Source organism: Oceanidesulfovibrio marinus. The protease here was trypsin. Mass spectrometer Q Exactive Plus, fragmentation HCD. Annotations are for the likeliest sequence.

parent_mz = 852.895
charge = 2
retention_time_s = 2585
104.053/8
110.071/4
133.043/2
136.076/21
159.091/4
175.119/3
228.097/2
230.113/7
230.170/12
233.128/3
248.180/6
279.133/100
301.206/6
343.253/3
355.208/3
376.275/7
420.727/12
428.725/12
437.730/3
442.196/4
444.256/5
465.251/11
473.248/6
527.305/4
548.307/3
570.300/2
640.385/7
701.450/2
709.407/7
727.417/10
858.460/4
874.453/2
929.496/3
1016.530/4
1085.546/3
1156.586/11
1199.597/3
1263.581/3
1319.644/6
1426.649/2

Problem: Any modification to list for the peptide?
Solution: Affirmative: a TMT 6/10/11-plex tag on the N-terminus, oxidation on M6 and carbamidomethylation on C9.

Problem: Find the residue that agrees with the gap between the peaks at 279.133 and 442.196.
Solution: gap=163.063; residue=tyrosine (Y); residue mass=163.063

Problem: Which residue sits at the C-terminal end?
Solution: Tyrosine, written Y.

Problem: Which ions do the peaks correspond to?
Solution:
ion	m/z
M immonium	104.053
C(cam) immonium	133.043
Y immonium	136.076
whole tag	230.170
y_2	279.133
b_1	301.206
y_3	442.196
b_3	527.305
b_4	640.385
b_5-H2O	709.407
b_5	727.417
b_6	874.453
b_10-CH4SO	1199.597
b_10	1263.581
b_11	1426.649

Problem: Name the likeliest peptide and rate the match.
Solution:
1) (tmt)-APELSM(ox)ASC(cam)AYPY | almost certain, 99%